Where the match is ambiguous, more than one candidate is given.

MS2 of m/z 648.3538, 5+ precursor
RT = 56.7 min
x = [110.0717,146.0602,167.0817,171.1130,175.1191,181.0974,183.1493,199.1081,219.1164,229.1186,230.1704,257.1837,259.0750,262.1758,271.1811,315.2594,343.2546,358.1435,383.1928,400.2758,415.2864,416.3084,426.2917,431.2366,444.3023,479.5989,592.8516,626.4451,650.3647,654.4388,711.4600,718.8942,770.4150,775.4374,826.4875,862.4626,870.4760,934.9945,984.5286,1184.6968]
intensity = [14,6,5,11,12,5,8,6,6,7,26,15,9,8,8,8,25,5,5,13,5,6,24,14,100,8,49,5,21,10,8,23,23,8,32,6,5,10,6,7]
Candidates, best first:
  [+229.1629]-LTPIGDPTM[+15.9949]VVEW[+3.9949]LHDGK[+229.1629]PLEAANR [leaning, 80%]
  [+229.1629]-LTPIGDP[+15.9949]TMVVEW[+3.9949]LHDGK[+229.1629]PLEAANR [doubtful, 10%]
The doubt is over which residue is modified.
Protein: Titin (Ttn, A2ASS6); Neutral mass: 3236.733 Da
Peak assignments (first sequence):
mz,ion
444.30,b2
592.85,y9^2+
826.49,b6
230.17,cleaved tag
343.25,b1
426.29,b2-H2O
770.42,y7
718.89,y11^2+
650.36,y10^2+
431.24,y4
110.07,imm H
175.12,y1
171.11,IG internal
934.99,y14^2+
654.44,b4
775.44,y12^2+
711.46,b5
479.60,y11^3+
315.26,a1
229.12,VE internal
1184.70,y9
416.31,a2
199.11,TP internal
984.53,y15^2+
415.29,GK[+229.1629] internal
626.45,a4
181.10,TP-H2O internal
870.48,y13^2+
383.19,PIGD internal

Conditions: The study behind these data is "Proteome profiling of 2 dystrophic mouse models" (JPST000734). organism=Mus musculus. Recorded for this sample: strain: C57BL/6 background; material: tibialis anterior muscle; health: mixed: healthy and Duchenne muscular dystrophy models; time: 16 weeks of age; multiplexed genotypes: wild type, mdx, mdx52 (3 mice each); fraction: IEF fraction 61. Proteolysis was carried out with trypsin. Spectra from Q Exactive, fragmentation method HCD.